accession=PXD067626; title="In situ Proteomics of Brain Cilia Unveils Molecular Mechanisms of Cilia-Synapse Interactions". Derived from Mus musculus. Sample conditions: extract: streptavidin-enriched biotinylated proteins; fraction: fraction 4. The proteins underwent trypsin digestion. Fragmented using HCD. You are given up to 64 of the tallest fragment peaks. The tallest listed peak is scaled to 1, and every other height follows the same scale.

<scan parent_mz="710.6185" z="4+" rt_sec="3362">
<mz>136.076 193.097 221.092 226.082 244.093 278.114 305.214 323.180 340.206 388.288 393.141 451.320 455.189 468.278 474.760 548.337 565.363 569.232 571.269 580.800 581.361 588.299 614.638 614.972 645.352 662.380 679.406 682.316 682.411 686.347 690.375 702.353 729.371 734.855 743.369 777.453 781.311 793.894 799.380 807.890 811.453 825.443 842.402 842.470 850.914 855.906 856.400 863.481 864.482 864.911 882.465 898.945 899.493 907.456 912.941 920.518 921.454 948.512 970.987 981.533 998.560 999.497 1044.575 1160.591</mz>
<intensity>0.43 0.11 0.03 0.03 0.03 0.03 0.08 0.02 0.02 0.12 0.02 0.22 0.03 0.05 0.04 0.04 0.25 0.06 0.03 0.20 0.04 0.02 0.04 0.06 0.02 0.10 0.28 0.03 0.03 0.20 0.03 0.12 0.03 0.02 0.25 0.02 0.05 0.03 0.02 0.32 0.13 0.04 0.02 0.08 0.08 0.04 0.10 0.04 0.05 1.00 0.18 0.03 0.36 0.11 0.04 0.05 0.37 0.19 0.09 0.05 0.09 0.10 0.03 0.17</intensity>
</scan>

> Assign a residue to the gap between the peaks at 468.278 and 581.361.
The step is 113.083; leucine or isoleucine (L/I) has residue mass 113.084 and matches it.

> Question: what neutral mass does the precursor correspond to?
2838.445 Da, which is the difference m/z − 1.00728 multiplied by 4.

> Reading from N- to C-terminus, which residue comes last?
Lysine, symbol K.

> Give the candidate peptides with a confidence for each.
{"[TMTpro]-YLTEHPDPNNENIVGYNNK[TMTpro]": "high"}

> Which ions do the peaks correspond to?
136.076: immonium Y | 193.097: int(GY-CO) | 221.092: int(GY) | 226.082: int(NE-H2O) | 244.093: int(NE) | 278.114: int(YN) | 305.214: tag ion | 340.206: y3++ | 451.320: y1 | 455.189: int(PNNE) | 468.278: b1 | 474.760: b5++ | 548.337: y2-NH3 | 565.363: y2 | 569.232: int(PNNEN) | 580.800: b7++ | 581.361: b2 | 662.380: y3-NH3 | 679.406: y3 | 682.316: int(PNNENI) | 682.411: b3 | 686.347: b9++ | 734.855: b10-NH3++ | 743.369: b10++ | 799.380: b11-NH3++ | 807.890: b11++ | 811.453: b4 | 825.443: y4-NH3 | 842.470: y4 | 855.906: b12-H2O++ | 856.400: b12-NH3++ | 864.911: b12++ | 882.465: y5-NH3 | 899.493: y5 | 912.941: b13-NH3++ | 920.518: a5 | 921.454: b13++ | 948.512: b5 | 970.987: b14++ | 981.533: y6-NH3 | 998.560: y6 | 999.497: b15++ | 1160.591: b7

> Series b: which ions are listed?
b1, b2, b3, b4, b5, b7, b9, b10, b11, b12, b13, b14 and b15.

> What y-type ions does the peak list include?
y1, y2, y3, y4, y5 and y6.